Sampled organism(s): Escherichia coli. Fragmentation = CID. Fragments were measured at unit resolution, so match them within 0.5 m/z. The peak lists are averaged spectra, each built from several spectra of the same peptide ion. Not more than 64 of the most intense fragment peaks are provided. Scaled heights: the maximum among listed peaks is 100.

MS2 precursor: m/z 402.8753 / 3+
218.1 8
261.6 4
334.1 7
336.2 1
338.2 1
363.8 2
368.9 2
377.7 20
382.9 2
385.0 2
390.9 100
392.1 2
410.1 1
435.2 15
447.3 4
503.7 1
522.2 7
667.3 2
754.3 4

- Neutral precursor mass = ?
  The expression (m/z − 1.00728) × 3 evaluates to 1205.604 Da.

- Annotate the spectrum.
  338.2,y2 +YR
435.2,y3 +P
218.1,y3^2+
522.2,y4 +S
261.6,y4^2+
447.3,y7^2+ +NKE
667.3,b6-H2O
334.1,b6-H2O^2+
754.3,b7-H2O
377.7,b7-H2O^2+

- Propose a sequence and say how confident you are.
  {"EALNKESPYR": "almost certain"}

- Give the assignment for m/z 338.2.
  m/z 338.2 is labelled y2, which refers to the last 2 residues (YR), charge 1+.

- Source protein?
  Trehalose-6-phosphate hydrolase (treC, P28904), residues 115 to 124.

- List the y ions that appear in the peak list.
  y2, y3, y4 and y7.